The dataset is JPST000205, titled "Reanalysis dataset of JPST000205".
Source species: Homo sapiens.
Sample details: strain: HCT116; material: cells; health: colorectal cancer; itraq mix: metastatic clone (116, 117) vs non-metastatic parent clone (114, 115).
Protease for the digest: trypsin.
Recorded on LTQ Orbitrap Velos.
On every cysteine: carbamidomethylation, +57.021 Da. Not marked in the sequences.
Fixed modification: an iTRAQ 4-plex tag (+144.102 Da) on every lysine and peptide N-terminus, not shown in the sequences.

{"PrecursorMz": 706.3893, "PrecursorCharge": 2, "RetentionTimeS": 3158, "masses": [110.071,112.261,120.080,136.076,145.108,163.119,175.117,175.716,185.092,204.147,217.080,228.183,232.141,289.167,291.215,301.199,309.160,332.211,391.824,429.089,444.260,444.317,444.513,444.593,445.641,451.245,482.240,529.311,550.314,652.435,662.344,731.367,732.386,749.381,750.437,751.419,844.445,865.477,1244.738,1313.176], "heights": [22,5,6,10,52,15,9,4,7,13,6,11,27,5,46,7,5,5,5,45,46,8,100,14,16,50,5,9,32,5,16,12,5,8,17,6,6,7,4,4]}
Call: STLTDSLVCK (0.99)
Modifications: only the fixed ones
Monoisotopic mass: 1410.7632 Da
Precursor mass error: +0.6 ppm
Backbone bonds with an ion: 6 of 9
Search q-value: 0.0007
Precursor neutral mass: 1410.764 Da
Interpreted peaks: cleaved tag (145.11), a1 (204.15), b1 (232.14), y1 (291.22), y2 (451.25), b4-H2O (529.31), y3 (550.31), b5 (662.34), b6-H2O (731.37), b6 (749.38), y5 (750.44), b7-H2O (844.45)